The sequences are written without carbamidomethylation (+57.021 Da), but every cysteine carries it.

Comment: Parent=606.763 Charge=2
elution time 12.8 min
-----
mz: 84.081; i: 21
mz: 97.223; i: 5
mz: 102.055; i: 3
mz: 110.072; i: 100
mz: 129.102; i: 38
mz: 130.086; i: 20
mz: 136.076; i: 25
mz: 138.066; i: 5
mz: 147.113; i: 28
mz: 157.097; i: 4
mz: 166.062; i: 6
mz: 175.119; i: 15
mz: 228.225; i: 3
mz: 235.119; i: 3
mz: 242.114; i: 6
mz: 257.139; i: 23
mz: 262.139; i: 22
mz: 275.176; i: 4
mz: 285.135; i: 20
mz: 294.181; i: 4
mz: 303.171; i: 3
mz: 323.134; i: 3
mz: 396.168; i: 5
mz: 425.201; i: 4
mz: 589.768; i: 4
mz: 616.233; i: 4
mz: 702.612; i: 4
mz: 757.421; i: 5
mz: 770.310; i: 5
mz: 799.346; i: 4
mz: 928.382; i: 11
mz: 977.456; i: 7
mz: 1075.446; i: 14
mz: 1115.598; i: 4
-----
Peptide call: HFEDSATYDK
Estimated probability: 99%
Competing matches: none in contention
Modified residues: none; Calculated monoisotopic mass: 1211.5095 Da; Matched intensity: 80%; Bonds covered: 7 of 9; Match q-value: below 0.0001; Source protein: ABC transporter, permease/ATP-binding protein (MXAN_6934, Q1CX25); Protein's organism: Myxococcus xanthus; Measured neutral mass: 1211.511 Da; Residues whose order the peaks leave open: D4-S5, A6-T7
Ions assigned:
* 84.081 = K-NH3 immonium
* 102.055 = E immonium
* 110.072 = H immonium
* 129.102 = y1-H2O
* 130.086 = y1-NH3
* 136.076 = Y immonium
* 147.113 = y1
* 257.139 = a2
* 262.139 = y2
* 285.135 = b2
* 396.168 = b3-H2O
* 425.201 = y3
* 616.233 = b5
* 770.310 = b7-H2O
* 799.346 = y7
* 928.382 = y8
* 1075.446 = y9

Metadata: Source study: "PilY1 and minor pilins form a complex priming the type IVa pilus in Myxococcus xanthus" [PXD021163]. The material is from Myxococcus xanthus DK 1622. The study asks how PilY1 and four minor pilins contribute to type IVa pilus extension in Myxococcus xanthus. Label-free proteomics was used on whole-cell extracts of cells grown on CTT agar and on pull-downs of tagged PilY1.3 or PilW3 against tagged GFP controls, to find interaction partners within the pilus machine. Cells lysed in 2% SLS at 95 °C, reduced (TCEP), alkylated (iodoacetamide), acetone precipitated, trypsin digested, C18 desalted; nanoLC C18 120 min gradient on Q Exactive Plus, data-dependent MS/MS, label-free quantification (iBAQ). Sample conditions: strain: DK1622 derivative. Digestion was done with trypsin.